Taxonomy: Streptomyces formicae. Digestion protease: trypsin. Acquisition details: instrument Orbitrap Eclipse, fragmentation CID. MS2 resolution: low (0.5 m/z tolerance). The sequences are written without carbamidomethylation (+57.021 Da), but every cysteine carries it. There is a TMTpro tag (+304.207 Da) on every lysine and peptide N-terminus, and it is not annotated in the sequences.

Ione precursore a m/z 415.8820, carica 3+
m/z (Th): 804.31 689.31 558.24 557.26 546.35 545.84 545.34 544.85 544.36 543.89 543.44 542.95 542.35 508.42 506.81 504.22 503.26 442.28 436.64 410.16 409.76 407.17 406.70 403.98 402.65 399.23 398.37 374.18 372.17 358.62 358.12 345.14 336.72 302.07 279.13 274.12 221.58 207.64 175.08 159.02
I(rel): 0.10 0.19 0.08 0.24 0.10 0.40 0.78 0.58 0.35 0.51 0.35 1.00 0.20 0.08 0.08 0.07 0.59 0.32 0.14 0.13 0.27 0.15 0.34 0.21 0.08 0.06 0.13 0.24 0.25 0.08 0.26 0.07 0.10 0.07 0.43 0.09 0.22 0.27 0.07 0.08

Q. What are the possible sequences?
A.
* HDWEQAR (99%)

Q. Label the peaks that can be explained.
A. 159.02 (immonium W), 175.08 (y1), 221.58 (b1++), 279.13 (b2++), 345.14 (y5++), 372.17 (b3++), 374.18 (y3), 402.65 (y6++), 410.16 (p-H2O+++), 436.64 (b4++), 442.28 (b1), 503.26 (y4), 504.22 (y4 13C), 557.26 (b2), 558.24 (b2 13C), 689.31 (y5), 804.31 (y6)

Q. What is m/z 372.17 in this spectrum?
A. The peak at m/z 372.17 comes from b3++, that is, the first 3 residues (HDW), charge 2+.

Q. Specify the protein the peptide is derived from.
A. Tetratricopeptide repeat domain-containing protein (KY5_5346, A0A291QFV3), residues 108 to 114 (other genes whose proteins hold it: 1).